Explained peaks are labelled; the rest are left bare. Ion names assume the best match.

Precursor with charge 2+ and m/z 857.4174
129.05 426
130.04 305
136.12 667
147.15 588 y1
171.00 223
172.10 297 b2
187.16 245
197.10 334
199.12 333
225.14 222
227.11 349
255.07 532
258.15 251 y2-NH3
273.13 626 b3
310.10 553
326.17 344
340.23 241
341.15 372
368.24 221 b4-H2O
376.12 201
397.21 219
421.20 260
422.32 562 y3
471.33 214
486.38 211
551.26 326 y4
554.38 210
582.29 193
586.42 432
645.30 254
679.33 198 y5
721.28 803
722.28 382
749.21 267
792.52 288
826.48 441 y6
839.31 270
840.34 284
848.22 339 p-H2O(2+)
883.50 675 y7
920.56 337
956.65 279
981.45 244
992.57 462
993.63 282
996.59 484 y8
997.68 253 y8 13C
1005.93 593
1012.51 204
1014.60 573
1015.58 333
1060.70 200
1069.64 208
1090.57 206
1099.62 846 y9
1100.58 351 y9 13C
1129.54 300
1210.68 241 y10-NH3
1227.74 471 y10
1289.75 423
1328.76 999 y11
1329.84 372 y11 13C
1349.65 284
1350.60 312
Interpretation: GNTLTQCLGFQEFQK (near certain, 99%)
Error: +0.6 ppm; Share of listed intensity explained: 36%; Bonds covered: 12 of 14; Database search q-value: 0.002; Protein's organism: Mus musculus; Measured neutral mass: 1712.820 Da; Order taken from the database: G1-N2, F13-Q14

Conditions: The sample was prepared from Mus musculus. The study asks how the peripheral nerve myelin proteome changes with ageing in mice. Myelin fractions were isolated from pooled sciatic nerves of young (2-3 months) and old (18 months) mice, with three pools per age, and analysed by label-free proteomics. The digestion used trypsin. Acquisition details: instrument Orbitrap Fusion Lumos, fragmentation HCD. Fragment m/z values are accurate only to about 0.5.